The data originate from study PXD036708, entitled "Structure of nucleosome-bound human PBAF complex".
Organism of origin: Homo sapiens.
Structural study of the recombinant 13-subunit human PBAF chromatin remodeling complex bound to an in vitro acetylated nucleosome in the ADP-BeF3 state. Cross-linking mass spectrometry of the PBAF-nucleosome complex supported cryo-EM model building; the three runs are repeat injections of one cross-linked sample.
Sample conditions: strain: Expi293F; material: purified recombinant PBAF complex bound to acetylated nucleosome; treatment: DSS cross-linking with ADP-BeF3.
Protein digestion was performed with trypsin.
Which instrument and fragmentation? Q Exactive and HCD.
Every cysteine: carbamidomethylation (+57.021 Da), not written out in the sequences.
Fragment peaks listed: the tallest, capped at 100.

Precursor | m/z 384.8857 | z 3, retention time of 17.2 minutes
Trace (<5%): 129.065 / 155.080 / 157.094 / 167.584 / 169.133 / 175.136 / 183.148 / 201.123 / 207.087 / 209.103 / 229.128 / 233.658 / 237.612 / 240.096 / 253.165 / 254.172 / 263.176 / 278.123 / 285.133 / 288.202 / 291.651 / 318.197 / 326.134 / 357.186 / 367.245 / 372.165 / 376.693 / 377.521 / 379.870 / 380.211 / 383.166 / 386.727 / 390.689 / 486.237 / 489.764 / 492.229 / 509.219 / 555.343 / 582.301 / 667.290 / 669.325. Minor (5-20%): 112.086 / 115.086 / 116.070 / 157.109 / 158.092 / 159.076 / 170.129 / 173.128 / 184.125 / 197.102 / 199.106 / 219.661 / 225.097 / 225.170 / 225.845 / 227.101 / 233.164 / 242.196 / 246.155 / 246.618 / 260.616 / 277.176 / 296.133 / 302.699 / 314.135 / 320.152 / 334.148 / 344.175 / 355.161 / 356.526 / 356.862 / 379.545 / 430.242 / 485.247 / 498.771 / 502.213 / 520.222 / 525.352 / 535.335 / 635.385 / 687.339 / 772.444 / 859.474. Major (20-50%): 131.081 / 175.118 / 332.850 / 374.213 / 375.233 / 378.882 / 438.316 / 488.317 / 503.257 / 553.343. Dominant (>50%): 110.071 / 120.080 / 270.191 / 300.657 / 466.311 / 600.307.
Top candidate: RIPVSPEQAR - 99%
Chemical formula: C49H85N17O15 | Calculated monoisotopic mass: 1151.6411 Da | Matched intensity: 59% | Cleavages seen: 9 of 9 | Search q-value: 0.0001 | Protein's organism: Homo sapiens | Stretches of unproven order: none
Assignments: 175.118 = y1+; 246.155 = y2+; 374.213 = y3+; 503.257 = y4+; 600.307 = y5+; 300.657 = y5++; 687.339 = y6+; 344.175 = y6++; 498.771 = y9++; 332.850 = y9+++; 270.191 = b2+; 367.245 = b3+; 184.125 = b3++; 466.311 = b4+; 233.658 = b4++; 553.343 = b5+; 277.176 = b5++; 157.109 = y1-H2O+; 158.092 = y1-NH3+; 229.128 = y2-NH3+; 357.186 = y3-NH3+; 485.247 = y4-H2O+; 582.301 = y5-H2O+; 291.651 = y5-H2O++; 669.325 = y6-H2O+; 253.165 = b2-NH3+; 535.335 = b5-H2O+; 242.196 = a2+; 438.316 = a4+; 525.352 = a5+; 378.882 = p-H2O+++; 199.106 = int. PE-CO; 227.101 = int. PE; 314.135 = int. SPE; 355.161 = int. PEQ; 112.086 = R-NH3 immonium